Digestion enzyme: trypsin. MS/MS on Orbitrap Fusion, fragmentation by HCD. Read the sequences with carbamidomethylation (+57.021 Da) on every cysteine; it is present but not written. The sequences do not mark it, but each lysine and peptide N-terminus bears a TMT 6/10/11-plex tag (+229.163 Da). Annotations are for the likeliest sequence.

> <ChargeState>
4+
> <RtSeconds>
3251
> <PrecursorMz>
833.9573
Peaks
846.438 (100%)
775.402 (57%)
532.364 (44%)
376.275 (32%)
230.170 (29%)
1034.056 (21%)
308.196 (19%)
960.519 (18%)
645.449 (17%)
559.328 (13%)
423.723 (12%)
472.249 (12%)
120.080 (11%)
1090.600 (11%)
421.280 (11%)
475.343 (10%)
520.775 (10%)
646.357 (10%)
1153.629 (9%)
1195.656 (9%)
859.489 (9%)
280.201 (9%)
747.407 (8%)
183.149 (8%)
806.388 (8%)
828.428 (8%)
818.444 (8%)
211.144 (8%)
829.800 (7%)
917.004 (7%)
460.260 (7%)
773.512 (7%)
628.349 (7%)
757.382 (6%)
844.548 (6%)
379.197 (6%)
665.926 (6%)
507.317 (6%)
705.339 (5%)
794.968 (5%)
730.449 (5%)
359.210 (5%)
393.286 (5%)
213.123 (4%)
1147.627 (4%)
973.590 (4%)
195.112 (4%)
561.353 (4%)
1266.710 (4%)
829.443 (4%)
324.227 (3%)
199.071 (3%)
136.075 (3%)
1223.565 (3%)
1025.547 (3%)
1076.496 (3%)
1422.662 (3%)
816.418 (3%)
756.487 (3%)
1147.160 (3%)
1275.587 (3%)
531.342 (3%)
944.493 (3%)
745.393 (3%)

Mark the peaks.
ion	m/z
imm F	120.08
internal PL-CO	183.15
internal PP	195.11
internal PL	211.14
cleaved tag	230.17
internal PPL	308.20
internal PLL	324.23
b1	359.21
y1	376.28
internal PPLL	421.28
b2	460.26
y2	475.34
y3	532.36
b3	559.33
b4-H2O	628.35
y4	645.45
b4	646.36
y8 2+	665.93
y9 2+	730.45
internal EEEK	745.39
a5	747.41
y5-NH3	756.49
y5	773.51
b5	775.40
y10 2+	794.97
a6	818.44
b6-H2O	828.43
y18 3+	829.80
y6	844.55
b6	846.44
y11 2+	859.49
y12 2+	917.00
y13 2+	960.52
y7	973.59
y14-NH3 2+	1025.55
y14 2+	1034.06
y15 2+	1090.60
b9	1153.63
y17 2+	1195.66
b10	1266.71

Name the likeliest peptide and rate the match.
ETVSEAPPLLFSDEEEKEAQLGVK, firm, 99%

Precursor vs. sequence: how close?
The m/z calculates to 833.9575, so the error is -0.2 ppm.

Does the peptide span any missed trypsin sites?
missed=1; after K17.

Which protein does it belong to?
WASH complex subunit 2A (WASHC2A, Q641Q2), residues 717 to 740 (other genes whose proteins hold it: 1).

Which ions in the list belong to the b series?
b1, b2, b3, b4, b5, b6, b9 and b10.